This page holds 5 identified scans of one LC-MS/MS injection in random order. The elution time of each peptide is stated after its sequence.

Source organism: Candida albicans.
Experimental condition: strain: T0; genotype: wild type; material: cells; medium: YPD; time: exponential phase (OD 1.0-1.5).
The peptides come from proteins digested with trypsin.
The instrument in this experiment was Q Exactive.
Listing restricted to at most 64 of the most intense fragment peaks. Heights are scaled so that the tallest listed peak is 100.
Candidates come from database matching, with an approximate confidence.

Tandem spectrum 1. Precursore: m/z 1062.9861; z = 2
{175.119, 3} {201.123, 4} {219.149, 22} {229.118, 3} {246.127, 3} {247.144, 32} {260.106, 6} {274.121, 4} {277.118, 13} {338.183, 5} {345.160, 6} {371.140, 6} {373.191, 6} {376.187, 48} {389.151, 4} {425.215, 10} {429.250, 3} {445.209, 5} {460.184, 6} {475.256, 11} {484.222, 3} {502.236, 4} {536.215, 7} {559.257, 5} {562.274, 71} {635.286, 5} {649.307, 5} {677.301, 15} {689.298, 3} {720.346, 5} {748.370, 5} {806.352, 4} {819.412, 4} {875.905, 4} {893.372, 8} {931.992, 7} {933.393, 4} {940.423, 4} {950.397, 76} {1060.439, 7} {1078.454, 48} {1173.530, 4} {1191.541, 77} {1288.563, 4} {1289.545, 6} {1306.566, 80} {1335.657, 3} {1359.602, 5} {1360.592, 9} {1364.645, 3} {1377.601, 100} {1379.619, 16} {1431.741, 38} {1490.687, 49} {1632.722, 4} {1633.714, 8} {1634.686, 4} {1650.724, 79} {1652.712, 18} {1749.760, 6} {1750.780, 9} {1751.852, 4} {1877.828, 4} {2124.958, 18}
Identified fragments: 175.12 y1 +R, 338.18 y2 +Y, 425.22 y3 +S, 562.27 y4 +H, 677.30 y5 +D, 893.37 y7 +SE, 950.40 y8 +G, 1078.45 y9 +Q, 1191.54 y10 +L, 1306.57 y11 +D, 1377.60 y12 +A, 1490.69 y13 +L, 1650.72 y14 +C[Carbamidomethyl], 247.14 b2 +VF, 376.19 b3 +E, 475.26 b4 +V, 635.29 b5 +C[Carbamidomethyl], 748.37 b6 +L, 819.41 b7 +A, 1060.44 y9-18, 1173.53 y10-18, 1288.56 y11-18, 1289.55 y11-17, 1359.60 y12-18, 1632.72 y14-18, 219.15 a2, 2124.96 prec, 201.12 internal-EV-28, 229.12 internal-EV, 246.13 internal-C[Carbamidomethyl]L-28, 260.11 internal-VC[Carbamidomethyl], 274.12 internal-C[Carbamidomethyl]L, 277.12 internal-FE, 345.16 internal-C[Carbamidomethyl]LA, 371.14 internal-EVC[Carbamidomethyl]-18, 373.19 internal-VC[Carbamidomethyl]L, 389.15 internal-EVC[Carbamidomethyl], 460.18 internal-C[Carbamidomethyl]LAD, 502.24 internal-EVC[Carbamidomethyl]L, 536.22 internal-FEVC[Carbamidomethyl]
Best hit: VFEVC[Carbamidomethyl]LADLQGSEDHSYR
Estimated confidence: 0.99
Elution time: 58.0 minutes

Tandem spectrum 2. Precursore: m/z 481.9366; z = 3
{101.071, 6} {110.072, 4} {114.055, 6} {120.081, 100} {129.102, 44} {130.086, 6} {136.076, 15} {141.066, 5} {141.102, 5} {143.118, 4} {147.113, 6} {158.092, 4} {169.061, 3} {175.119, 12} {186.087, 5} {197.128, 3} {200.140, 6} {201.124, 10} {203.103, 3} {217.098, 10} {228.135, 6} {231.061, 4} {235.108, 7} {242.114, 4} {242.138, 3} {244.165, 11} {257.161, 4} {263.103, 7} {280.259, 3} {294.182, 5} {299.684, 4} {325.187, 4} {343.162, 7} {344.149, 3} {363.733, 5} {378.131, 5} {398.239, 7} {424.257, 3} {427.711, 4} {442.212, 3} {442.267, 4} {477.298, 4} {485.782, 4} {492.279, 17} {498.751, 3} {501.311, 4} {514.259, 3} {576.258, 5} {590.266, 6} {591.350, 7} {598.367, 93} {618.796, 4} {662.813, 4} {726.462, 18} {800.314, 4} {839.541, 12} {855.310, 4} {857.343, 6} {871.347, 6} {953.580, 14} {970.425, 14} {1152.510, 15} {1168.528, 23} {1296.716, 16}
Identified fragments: 175.12 y1 +R, 501.31 y4 +NIV, 598.37 y5 +P, 299.68 y5^2, 726.46 y6 +K, 363.73 y6^2, 839.54 y7 +L, 953.58 y8 +N, 477.30 y8^2, 591.35 y10^2 +DL, 1296.72 y11 +D, 263.10 b2 +FD, 378.13 b3 +D, 158.09 y1-17, 257.16 y2-17, 235.11 a2, 200.14 internal-LN-28, 228.14 internal-LN, 231.06 internal-DD, 325.19 internal-PNI, 343.16 internal-DLN, 120.08 imm F
Best hit: FDDLNLKPNIVR
Estimated confidence: 0.99
Elution time: 45.2 minutes

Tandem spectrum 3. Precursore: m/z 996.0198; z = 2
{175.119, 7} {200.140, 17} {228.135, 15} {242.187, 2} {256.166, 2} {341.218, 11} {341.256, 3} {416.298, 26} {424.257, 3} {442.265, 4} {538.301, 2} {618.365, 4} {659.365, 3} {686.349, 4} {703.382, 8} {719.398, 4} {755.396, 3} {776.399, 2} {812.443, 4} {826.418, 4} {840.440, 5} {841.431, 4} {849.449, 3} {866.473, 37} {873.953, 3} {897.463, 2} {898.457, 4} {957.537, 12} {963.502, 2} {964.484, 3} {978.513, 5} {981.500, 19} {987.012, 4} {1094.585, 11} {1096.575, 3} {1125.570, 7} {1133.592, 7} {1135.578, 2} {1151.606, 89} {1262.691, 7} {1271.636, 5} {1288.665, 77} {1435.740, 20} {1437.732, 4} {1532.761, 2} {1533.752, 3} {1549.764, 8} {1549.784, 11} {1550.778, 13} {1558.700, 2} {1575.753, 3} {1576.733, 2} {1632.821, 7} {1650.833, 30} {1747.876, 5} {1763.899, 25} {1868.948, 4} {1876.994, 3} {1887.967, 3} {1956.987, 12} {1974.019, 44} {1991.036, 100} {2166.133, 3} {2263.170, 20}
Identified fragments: 175.12 y1 +R, 416.30 y3 +KL, 618.37 y5 +SD, 719.40 y6 +T, 866.47 y7 +F, 981.50 y8 +D, 1094.59 y9 +L, 1151.61 y10 +G, 1288.67 y11 +H, 1435.74 y12 +F, 1549.78 y13 +N, 1650.83 y14 +T, 1763.90 y15 +L, 1876.99 y16 +L, 228.14 b2 +NL, 341.22 b3 +L, 442.27 b4 +T, 703.38 b6 +NF, 840.44 b7 +H, 897.46 b8 +G, 1125.57 b10 +LD, 1575.75 b14, 849.45 y7-17, 963.50 y8-18, 964.48 y8-17, 1133.59 y10-18, 1271.64 y11-17, 1532.76 y13-17, 1632.82 y14-18, 873.95 y15-17^2, 424.26 b4-18, 538.30 b5-18, 686.35 b6-17, 1558.70 b14-17, 200.14 a2, 812.44 a7, 987.01 prec-18^2, 1991.04 prec, 242.19 internal-KL, 1533.75 y13-17 M+1, 1550.78 y13 M+1
Best hit: NLLTNFHGLDFTSDKLR
Estimated confidence: 0.99
Elution time: 63.2 minutes

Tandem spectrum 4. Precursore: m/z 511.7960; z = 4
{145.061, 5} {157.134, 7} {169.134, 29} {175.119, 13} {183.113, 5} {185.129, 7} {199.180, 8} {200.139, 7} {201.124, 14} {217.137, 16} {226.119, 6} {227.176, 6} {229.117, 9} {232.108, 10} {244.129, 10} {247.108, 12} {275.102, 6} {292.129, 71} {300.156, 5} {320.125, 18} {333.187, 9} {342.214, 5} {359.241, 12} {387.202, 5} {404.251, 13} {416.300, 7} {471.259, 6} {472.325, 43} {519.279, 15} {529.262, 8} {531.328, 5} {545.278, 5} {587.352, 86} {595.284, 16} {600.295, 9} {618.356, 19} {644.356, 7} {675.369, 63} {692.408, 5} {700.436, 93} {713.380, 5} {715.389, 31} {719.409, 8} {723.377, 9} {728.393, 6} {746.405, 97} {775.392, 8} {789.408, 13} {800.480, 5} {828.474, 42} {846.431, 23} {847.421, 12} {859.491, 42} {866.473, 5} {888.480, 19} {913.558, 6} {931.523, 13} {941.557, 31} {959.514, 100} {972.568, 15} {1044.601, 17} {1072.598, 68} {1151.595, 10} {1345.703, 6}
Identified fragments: 404.25 y3 +KEK, 519.28 y4 +D, 675.37 y6 +GV, 746.41 y7 +A, 859.49 y8 +I, 972.57 y9 +L, 789.41 b7, 888.48 b8 +V, 959.51 b9 +A, 1072.60 b10 +L, 728.39 y7-18, 471.26 b9-18^2, 217.14 a2, 931.52 a9, 1044.60 a10
Best hit: LMSRPFGVALLIAGVDKEK
Estimated confidence: 0.98
Elution time: 66.0 minutes

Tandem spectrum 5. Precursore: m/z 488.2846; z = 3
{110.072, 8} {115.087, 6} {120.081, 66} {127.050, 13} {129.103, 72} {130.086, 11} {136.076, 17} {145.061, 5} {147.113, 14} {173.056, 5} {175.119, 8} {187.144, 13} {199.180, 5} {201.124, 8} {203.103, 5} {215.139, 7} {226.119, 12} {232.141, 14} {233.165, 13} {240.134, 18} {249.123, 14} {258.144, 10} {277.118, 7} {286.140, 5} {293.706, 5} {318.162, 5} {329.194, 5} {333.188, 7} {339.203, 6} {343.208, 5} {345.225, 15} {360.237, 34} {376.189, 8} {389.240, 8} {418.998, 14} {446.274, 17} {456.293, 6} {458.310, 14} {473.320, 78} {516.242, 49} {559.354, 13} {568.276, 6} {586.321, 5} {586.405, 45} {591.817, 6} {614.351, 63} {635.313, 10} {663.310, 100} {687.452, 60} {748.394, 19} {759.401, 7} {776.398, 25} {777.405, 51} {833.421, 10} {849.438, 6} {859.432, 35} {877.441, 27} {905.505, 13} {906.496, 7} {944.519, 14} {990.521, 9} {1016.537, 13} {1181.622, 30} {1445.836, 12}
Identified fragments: 147.11 y1 +K, 360.24 y3 +GR, 473.32 y4 +L, 586.41 y5 +L, 293.71 y5^2, 687.45 y6 +T, 516.24 b4, 663.31 b5 +F, 776.40 b6 +L, 877.44 b7 +T, 990.52 b8 +L, 129.10 y1-18, 130.09 y1-17, 343.21 y3-17, 456.29 y4-17, 859.43 b7-18, 635.31 a5, 187.14 internal-LT-28, 215.14 internal-LT, 249.12 internal-EF-28, 277.12 internal-EF, 120.08 imm F
Best hit: TREEFLTLLGRK
Estimated confidence: 0.99
Elution time: 43.1 minutes